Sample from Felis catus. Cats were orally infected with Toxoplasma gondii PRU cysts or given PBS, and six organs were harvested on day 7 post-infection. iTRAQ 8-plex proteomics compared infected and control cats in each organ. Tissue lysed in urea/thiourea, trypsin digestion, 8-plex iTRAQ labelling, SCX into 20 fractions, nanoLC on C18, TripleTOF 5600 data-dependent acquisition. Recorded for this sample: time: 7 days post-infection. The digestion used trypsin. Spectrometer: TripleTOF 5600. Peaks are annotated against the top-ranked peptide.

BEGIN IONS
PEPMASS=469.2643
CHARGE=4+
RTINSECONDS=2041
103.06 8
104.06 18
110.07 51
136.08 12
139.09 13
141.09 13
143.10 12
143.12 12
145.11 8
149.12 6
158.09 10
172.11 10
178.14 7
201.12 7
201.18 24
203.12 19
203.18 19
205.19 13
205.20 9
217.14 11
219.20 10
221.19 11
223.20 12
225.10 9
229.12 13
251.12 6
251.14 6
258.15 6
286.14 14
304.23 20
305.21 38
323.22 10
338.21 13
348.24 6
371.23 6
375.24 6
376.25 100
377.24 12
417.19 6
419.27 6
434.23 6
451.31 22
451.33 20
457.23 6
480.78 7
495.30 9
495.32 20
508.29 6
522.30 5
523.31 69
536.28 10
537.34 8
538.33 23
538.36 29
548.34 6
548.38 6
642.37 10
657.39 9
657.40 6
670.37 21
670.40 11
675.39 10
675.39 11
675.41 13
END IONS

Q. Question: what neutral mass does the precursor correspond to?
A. The expression (m/z − 1.00728) × 4 evaluates to 1873.028 Da.

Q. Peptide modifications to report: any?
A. Yes. Modification entry: an iTRAQ 8-plex tag on the N-terminus and an iTRAQ 8-plex tag on K11.

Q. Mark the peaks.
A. 376.25 is b1, 523.31 is b2, 110.07 is Imm-H, 538.36 is y2, 451.31 is y1, 495.32 is a2, 104.06 is Imm-M, 286.14 is int(LDG), 338.21 is y3^2, 675.41 is y3, 480.78 is y6^2, 657.40 is y3-H2O

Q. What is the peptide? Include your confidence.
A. (+304.21)-AFFMLDGIHSK(+304.21) [high]